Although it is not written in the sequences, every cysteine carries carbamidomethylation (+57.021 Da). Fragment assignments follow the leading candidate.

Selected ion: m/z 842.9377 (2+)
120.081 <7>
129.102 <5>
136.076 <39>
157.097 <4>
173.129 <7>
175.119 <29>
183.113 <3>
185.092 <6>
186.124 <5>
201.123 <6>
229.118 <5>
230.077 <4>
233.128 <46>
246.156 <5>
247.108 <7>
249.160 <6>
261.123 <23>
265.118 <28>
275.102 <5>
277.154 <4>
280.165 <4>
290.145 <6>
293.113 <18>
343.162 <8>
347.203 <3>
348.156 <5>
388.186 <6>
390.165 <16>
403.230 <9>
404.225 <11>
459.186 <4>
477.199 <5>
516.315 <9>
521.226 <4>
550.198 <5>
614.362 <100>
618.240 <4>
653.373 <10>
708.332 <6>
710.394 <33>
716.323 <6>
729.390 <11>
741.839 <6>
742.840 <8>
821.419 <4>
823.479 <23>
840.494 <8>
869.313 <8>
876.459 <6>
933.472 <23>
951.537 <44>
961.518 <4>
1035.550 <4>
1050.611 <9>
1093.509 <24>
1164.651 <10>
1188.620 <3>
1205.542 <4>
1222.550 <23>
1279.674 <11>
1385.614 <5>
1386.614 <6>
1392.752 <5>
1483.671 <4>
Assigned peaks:
175.119  y1 +R
290.145  y2 +D
403.230  y3 +L
516.315  y4 +I
653.373  y5 +H
710.394  y6 +G
823.479  y7 +L
951.537  y8 +Q
1050.611  y9 +V
1164.651  y10 +N
1279.674  y11 +D
1392.752  y12 +L
293.113  b2 +EY
521.226  b4 +LD
275.102  b2-H2O
388.186  b3-H2O
618.240  b5-NH3
716.323  b6-H2O
265.118  a2
343.162  int(LDN)
136.076  Imm-Y
Suggested sequence: EYLDNVQLGHILDR
Confidence: 0.99
Error: +1.7 ppm | Backbone bonds with an ion: 12 of 13 | Taxon: Dicentrarchus labrax | Neutral mass: 1683.861 Da | Order taken from the database: E1-Y2
Probable second peptide in the scan: LSPYECGFDPLGTAR (2+), giving b2 201.123, y2 246.156, y3 347.203, y4 404.225, y6 614.362, y7 729.390, y8 876.459, y10 1093.509, y11 1222.550, y12 1385.614

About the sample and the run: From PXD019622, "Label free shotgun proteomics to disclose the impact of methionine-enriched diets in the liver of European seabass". Sample organism: Dicentrarchus labrax. The sample: material: liver; time: 85 days of feeding. Peptides were generated by digestion with trypsin. The measurements were made on Q Exactive.